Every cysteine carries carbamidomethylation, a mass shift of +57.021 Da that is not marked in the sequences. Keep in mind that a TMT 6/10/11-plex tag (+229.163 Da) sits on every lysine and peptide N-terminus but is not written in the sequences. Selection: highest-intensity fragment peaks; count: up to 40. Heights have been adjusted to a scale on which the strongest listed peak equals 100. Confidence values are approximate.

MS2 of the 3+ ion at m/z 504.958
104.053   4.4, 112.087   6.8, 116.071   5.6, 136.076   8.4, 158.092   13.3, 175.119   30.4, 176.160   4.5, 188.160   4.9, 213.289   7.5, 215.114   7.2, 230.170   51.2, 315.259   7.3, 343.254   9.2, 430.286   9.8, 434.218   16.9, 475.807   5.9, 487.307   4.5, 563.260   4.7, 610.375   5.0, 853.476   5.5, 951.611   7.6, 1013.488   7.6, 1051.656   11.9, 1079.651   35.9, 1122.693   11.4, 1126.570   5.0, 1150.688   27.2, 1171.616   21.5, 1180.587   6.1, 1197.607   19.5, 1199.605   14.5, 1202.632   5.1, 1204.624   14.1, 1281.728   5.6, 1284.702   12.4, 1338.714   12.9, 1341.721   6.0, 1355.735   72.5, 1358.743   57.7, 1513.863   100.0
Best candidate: LSYKEAMGR
Chance of being right: 99%
PTMs: only the fixed ones; Elemental formula: C61[13C]8H115N15[15N]2O18S; Intensity explained: 40%; Protein: Envoplakin (EVPL, Q92817); Position in protein: 1991-1999; Species: Homo sapiens
Ions assigned: imm M = 104.053 | imm R-NH3 = 112.087 | imm Y = 136.076 | y1-NH3 = 158.092 | y1 = 175.119 | y2-NH3 = 215.114 | whole tag = 230.170 | a1 = 315.259 | b1 = 343.254 | b2 = 430.286 | y4 = 434.218 | b4 2+ = 475.807 | y5 = 563.260 | a5 = 1051.656 | b5 = 1079.651 | a6 = 1122.693 | b6 = 1150.688 | b7 = 1281.728

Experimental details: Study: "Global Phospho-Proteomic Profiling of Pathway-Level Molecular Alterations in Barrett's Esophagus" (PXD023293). The sample was prepared from Homo sapiens. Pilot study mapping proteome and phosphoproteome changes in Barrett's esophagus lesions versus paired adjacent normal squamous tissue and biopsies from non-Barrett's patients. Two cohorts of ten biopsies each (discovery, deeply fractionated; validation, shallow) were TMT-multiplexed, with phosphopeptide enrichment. Conditions of this sample: material: esophageal biopsy; multiplexed: Barrett's esophagus, paired adjacent normal and non-Barrett's control biopsies. For digestion, trypsin was used. The data come from Q Exactive HF-X. The peak lists were processed by MaxQuant, which moves fragments of known charge to their 1+ m/z.